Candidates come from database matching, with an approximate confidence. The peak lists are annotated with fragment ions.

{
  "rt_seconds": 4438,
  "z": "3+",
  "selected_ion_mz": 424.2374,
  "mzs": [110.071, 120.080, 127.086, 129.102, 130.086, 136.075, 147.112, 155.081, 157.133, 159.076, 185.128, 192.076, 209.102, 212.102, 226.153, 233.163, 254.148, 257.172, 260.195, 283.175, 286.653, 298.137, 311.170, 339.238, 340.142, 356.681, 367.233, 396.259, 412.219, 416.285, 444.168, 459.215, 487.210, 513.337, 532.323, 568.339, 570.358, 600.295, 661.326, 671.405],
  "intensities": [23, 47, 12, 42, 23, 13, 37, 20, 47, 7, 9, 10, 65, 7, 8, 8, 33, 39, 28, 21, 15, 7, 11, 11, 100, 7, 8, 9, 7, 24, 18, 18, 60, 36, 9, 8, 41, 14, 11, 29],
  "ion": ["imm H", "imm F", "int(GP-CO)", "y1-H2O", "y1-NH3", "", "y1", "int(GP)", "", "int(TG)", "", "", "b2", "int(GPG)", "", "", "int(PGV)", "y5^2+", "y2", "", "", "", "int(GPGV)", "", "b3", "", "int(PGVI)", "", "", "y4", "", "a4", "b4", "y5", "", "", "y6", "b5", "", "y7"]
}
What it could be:
1. AHMFITGPGVIK (99%)
PTMs: none; Monoisotopic mass: 1269.6904 Da; Precursor mass error: +0.0 ppm; Bonds covered: 9 of 11; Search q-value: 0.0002; Neutral mass: 1269.690 Da; Order not shown by the fragments: A1-H2, G9-V10

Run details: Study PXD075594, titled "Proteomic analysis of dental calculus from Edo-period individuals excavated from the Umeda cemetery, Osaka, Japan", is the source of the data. Sample details: organism: Homo sapiens; material: dental calculus (archaeological). The protein sample was treated with trypsin for digestion. Mass spectrometer: Q Exactive Plus. Fragmentation method: HCD.